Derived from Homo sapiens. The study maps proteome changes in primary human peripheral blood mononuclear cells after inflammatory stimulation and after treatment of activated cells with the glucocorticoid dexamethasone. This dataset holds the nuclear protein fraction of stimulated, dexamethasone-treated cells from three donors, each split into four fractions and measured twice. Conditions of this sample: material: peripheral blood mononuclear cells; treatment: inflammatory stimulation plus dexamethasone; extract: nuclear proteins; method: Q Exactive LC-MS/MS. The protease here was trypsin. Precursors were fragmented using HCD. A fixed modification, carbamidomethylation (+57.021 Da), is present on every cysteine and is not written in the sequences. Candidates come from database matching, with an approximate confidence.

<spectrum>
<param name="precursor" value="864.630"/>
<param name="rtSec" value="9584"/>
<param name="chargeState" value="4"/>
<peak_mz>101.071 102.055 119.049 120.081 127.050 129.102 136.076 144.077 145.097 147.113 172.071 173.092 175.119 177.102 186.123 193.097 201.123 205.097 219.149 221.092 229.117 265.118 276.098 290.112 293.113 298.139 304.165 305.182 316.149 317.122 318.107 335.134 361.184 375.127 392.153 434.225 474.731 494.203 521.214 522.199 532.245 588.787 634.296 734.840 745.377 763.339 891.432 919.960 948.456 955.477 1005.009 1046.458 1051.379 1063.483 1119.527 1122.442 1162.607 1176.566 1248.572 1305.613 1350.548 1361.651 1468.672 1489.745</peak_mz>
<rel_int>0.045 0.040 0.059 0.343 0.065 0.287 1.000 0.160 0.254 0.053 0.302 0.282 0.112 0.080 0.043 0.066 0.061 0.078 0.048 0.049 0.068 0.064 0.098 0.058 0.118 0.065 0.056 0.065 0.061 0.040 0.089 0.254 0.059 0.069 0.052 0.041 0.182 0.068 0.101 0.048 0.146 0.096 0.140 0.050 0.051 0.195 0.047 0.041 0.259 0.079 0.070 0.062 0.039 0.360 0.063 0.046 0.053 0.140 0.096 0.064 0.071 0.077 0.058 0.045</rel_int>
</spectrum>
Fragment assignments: 175.119 is y(1), 304.165 is y(2), 361.184 is y(3), 521.214 is y(4), 634.296 is y(5), 763.339 is y(6), 891.432 is y(7), 948.456 is y(8), 474.731 is y(8)²⁺, 1063.483 is y(9), 532.245 is y(9)²⁺, 1176.566 is y(10), 588.787 is y(10)²⁺, 1305.613 is y(11), 1468.672 is y(12), 734.840 is y(12)²⁺, 172.071 is b(2), 335.134 is b(3), 392.153 is b(4), 1046.458 is y(9)-NH3, 317.122 is b(3)-H2O, 318.107 is b(3)-NH3, 375.127 is b(4)-NH3, 522.199 is b(5)-NH3, 144.077 is a(2), 177.102 is internal GF-CO, 186.123 is internal GK, 193.097 is internal GY-CO, 201.123 is internal VE-CO, 205.097 is internal GF, 221.092 is internal GY, 229.117 is internal VE, 265.118 is internal YE-CO, 293.113 is internal YE, 102.055 is immonium E, 120.081 is immonium F, 136.076 is immonium Y
Call: NGYGFVEFEDSRDADDAVYELN[Deamidated]GKELCGER
Match probability: 0.99
Lower-ranked matches: n/a
Modified residues: deamidation on N22
Intensity explained: 69%
From protein: Serine/arginine-rich splicing factor 6 (SRSF6, Q13247)
Species: Homo sapiens
Order not shown by the fragments: N1-G2, F5-V18